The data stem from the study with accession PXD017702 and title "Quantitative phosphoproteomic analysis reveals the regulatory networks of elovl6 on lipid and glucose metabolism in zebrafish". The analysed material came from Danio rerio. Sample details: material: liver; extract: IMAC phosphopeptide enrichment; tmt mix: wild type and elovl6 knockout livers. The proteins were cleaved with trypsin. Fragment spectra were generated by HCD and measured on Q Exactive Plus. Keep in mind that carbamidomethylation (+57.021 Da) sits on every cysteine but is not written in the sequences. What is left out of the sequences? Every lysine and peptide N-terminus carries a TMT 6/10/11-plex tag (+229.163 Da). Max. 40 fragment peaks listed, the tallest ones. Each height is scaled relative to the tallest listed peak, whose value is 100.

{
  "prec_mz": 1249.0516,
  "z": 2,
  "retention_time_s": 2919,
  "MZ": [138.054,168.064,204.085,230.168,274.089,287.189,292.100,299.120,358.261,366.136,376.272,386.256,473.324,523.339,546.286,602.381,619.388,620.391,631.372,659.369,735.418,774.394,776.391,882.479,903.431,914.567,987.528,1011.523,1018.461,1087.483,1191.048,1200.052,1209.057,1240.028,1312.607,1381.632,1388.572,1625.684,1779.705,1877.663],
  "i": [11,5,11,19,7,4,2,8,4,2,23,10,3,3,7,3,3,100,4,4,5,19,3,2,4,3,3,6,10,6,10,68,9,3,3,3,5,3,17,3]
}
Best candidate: GVCIDEDS[+79.9663]GEDEFDPFK
Est. probability: 0.99
Runners-up: n/a
Modifications: phosphorylation on S8 | Explained intensity: 80% | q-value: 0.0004
Fragment annotation: 620.391 = y3, 1200.052 = parent-98^2, 376.272 = y1, 230.168 = intact tag, 774.394 = b5, 1779.705 = b14-98, 1018.461 = b7, 386.256 = b2, 546.286 = b3, 1011.523 = y6, 1087.483 = b8-98, 1388.572 = b11-98, 735.418 = y4, 903.431 = b6, 287.189 = b1, 358.261 = a2, 659.369 = b4, 631.372 = a4, 1240.028 = parent-18^2, 1877.663 = b14, 602.381 = y3-18, 1312.607 = y9, 1381.632 = y10-98, 523.339 = y2, 882.479 = y5